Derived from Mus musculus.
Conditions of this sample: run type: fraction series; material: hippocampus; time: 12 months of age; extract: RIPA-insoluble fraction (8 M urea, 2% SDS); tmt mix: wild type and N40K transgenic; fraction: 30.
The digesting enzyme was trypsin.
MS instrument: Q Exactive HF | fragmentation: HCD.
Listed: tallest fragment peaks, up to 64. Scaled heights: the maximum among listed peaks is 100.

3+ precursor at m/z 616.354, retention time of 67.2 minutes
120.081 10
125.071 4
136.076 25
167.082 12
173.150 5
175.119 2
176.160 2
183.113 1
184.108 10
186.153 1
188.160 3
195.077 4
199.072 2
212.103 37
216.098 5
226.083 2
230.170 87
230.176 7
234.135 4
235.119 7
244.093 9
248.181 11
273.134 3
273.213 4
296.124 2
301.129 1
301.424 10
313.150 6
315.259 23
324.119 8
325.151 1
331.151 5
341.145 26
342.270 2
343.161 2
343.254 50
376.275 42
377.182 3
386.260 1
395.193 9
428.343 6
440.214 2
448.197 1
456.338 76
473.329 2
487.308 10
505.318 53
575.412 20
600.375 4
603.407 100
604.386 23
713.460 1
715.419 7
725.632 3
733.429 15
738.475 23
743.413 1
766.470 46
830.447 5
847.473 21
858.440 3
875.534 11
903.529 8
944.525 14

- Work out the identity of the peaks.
  376.28 is y1 +K[+229.1629]; 505.32 is y2 +E; 604.39 is y3 +V; 733.43 is y4 +E; 847.47 is y5 +N; 944.53 is y6 +P; 343.25 is b1 +[+229.1629]-I; 456.34 is b2 +L; 603.41 is b3 +F; 766.47 is b4 +Y; 903.53 is b5 +H; 487.31 is y2-H2O; 715.42 is y4-H2O; 830.45 is y5-NH3; 315.26 is a1; 428.34 is a2; 575.41 is a3; 738.48 is a4; 875.53 is a5; 184.11 is int(PN-CO); 212.10 is int(PN); 216.10 is int(NE-CO); 226.08 is int(NE-H2O); 235.12 is int(HP); 244.09 is int(NE); 273.13 is int(YH-CO); 301.13 is int(YH); 325.15 is int(NEV-H2O); 341.15 is int(PNE); 343.16 is int(NEV); 440.21 is int(PNEV); 448.20 is int(FYH); 120.08 is imm(F); 136.08 is imm(Y); 230.17 is tag ion

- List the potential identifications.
  1. [+229.1629]-ILFYHPNEVEK[+229.1629], probability 99%

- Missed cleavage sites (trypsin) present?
  There are none.

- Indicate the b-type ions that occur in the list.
  b1, b2, b3, b4 and b5.

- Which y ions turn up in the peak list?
  y1, y2, y3, y4, y5 and y6.

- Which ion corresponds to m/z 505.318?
  For m/z 505.318, the assignment is y2: the last 2 residues (EK), charge 1+.